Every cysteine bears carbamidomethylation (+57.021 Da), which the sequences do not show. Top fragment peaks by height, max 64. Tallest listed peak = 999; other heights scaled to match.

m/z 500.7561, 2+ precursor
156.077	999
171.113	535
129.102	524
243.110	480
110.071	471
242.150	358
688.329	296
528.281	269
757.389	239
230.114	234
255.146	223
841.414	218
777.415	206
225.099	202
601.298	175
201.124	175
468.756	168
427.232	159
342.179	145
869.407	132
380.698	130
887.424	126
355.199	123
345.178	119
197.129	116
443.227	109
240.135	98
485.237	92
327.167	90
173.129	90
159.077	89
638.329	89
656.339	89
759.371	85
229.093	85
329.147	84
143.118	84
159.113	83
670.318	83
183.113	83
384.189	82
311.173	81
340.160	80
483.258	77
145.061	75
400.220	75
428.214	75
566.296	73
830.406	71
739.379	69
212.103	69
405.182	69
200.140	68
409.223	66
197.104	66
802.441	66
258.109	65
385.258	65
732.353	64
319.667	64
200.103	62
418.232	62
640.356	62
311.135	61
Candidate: LGAASGTTVSH
Chance of being right: 99%
Other contenders: none
Mods: none | Molecular formula: C41H69N13O16 | Precursor mass error: -0.9 ppm | Explained intensity: 54% | Cleavages seen: 9 of 10 | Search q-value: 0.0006 | Protein's organism: Caenorhabditis elegans | Specificity: one end was not made by the enzyme | Residues whose order the peaks leave open: G6-T7
Fragment ions: imm(H) (110.071); a(2) (143.118); int(SG) (145.061); y(1) (156.077); int(AS) (159.077); b(2) (171.113); int(TV-CO) (173.129); int(TV-H2O) (183.113); int(GAA) (200.103); int(TV) (201.124); int(AAS-H2O) (212.103); y(2)-H2O (225.099); int(AAS) (230.114); b(3) (242.150); y(2) (243.110); y(3) (342.179); b(5) (400.220); y(4) (443.227); y(6) (601.298); y(7)-H2O (670.318); y(7) (688.329); y(8) (759.371); y(9) (830.406); y(10)-H2O (869.407); y(10) (887.424)

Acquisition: Biological source: Caenorhabditis elegans. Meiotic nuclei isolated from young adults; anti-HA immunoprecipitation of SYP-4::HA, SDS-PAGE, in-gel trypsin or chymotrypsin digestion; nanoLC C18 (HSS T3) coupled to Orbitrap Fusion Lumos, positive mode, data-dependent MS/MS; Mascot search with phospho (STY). Sample details: strain: syp-4::ha(ie29); gfp::cosa-1(meIs8); genotype: HA-tagged SYP-4, GFP-tagged COSA-1; material: meiotic nuclei from germline; time: young adult (48 hours after L1); medium: peptone-enriched nematode growth medium with E. coli OP50; treatment: bait: anti-HA antibody (SYP-4::HA); extract: anti-HA immunoprecipitation, in-gel digestion. Protease used: chymotrypsin.